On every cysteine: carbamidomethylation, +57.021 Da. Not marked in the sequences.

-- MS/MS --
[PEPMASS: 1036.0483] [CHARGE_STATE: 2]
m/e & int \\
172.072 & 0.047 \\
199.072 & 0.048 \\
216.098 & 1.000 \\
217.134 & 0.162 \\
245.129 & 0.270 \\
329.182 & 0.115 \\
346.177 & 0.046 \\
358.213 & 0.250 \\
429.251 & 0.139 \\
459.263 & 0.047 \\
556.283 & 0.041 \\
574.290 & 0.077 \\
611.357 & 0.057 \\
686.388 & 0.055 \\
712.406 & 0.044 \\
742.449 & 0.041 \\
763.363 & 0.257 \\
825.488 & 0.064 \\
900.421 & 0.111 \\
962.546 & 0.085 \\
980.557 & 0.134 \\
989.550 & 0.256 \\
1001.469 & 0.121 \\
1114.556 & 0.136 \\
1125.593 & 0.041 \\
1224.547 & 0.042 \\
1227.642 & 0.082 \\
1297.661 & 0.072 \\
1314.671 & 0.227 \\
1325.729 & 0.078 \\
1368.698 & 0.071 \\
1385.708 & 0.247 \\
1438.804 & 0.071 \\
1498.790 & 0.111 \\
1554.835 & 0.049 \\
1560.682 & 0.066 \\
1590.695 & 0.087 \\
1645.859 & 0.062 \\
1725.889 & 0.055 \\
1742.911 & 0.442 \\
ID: TNIPFLASLLTHPTFIDGN
Match probability: 99%
Alternative assignments: -
Modified residues: none | Formula: C96H147N23O28 | Calculated monoisotopic mass: 2070.0786 Da | Mass error: +1.7 ppm | Share of listed intensity explained: 77% | Cleavages seen: 11 of 18 | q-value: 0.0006 | From protein: Pyruvate carboxylase (SMACR_05967, A0A8S8ZUM7) | Location: 421-439 | Species: Sordaria macrospora
Annotated peaks:
- y7, 763.363
- y8, 900.421
- y9, 1001.469
- y10, 1114.556
- y11, 1227.642
- y12, 1314.671
- y13, 1385.708
- y14, 1498.790
- y15, 1645.859
- y16, 1742.911
- b2, 216.098
- b3, 329.182
- b6, 686.388
- y2-H2O, 172.072
- y16-NH3, 1725.889
- b2-NH3, 199.072
- b5-NH3, 556.283
- internal PF-CO, 217.134
- internal PF, 245.129
- internal PTF, 346.177
- internal IPF, 358.213
- internal PFLA, 429.251
- internal PTFI, 459.263
- internal PTFID, 574.290

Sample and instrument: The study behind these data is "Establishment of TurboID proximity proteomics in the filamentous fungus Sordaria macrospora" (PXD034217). Organism(s): Sordaria macrospora. Sample details: material: mycelium; medium: Sordaria Westergaard's medium with 50 nM biotin and 40 mg/L arginine; time: 4 days growth; treatment: biotin boost 10 µM, 30 min; extract: biotin affinity purification (Strep-Tactin). The proteins had been digested by trypsin. The instrument was Q Exactive HF. Where isotope peaks gave a fragment's charge, it was converted to its singly charged m/z.